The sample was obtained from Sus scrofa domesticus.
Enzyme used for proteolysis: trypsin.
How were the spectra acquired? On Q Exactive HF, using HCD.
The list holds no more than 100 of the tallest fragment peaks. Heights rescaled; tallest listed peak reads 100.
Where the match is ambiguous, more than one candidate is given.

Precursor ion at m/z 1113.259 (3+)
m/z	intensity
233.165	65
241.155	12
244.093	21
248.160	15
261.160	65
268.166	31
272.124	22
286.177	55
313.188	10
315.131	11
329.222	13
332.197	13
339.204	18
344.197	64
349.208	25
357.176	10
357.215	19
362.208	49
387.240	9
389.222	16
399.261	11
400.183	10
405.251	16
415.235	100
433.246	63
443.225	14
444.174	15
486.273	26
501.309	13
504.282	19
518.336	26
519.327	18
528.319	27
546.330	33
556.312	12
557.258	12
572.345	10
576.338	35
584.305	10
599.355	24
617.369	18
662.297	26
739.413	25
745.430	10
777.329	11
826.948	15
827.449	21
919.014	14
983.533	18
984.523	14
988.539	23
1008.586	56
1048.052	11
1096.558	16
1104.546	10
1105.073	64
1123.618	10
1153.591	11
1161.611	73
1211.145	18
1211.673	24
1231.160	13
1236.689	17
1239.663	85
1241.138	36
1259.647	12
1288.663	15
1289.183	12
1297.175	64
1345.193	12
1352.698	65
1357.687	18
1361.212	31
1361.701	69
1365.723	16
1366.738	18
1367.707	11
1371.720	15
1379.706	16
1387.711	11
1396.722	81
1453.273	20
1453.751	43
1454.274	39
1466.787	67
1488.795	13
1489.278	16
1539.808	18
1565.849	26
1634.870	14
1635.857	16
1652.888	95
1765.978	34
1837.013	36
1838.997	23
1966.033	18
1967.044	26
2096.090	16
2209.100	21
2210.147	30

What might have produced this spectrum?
{"FLTALAQDGVINEEAISVTELDRIYGGLTTK": 0.99}

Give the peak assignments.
{"a2": 233.165, "internal-QD": 244.093, "y2": 248.160, "b2": 261.160, "internal-LTA-18": 268.166, "internal-DGV": 272.124, "internal-LTA": 286.177, "internal-LAQ": 313.188, "internal-AQD": 315.131, "b3-18": 344.197, "y3": 349.208, "internal-INE": 357.176, "internal-TALA": 357.215, "b3": 362.208, "internal-LTAL": 399.261, "internal-QDGV": 400.183, "a4": 405.251, "b4-18": 415.235, "b4": 433.246, "internal-NEEA": 444.174, "y5-18": 501.309, "a5": 518.336, "b5-18": 528.319, "b5": 546.330, "y6": 576.338, "b6-18": 599.355, "b6": 617.369, "b7": 745.430, "y15^2": 826.948, "y15^2+i": 827.449, "y17^2": 919.014, "y18^2": 983.533, "y9": 1008.586, "y19^2": 1048.052, "y20-17^2": 1096.558, "y20^2": 1105.073, "y10": 1123.618, "y21^2": 1161.611, "y22^2": 1211.145, "y23-17^2": 1231.160, "y11": 1236.689, "y23^2": 1239.663, "y24-17^2": 1288.663, "y24^2": 1297.175, "y25-17^2": 1352.698, "y25^2": 1361.212, "y12": 1365.723, "y12+i": 1366.738, "y26-18^2": 1387.711, "y26^2": 1396.722, "y27^2": 1453.273, "y13": 1466.787, "y28^2": 1488.795, "y14": 1565.849, "y15-18": 1634.870, "y15-17": 1635.857, "y15": 1652.888, "y16": 1765.978, "y17": 1837.013, "y18": 1966.033, "y18+i": 1967.044}

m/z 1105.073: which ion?
The peak at m/z 1105.073 is assigned to y20^2, which represents the last 20 residues (NEEAISVTELDRIYGGLTTK), charge 2+.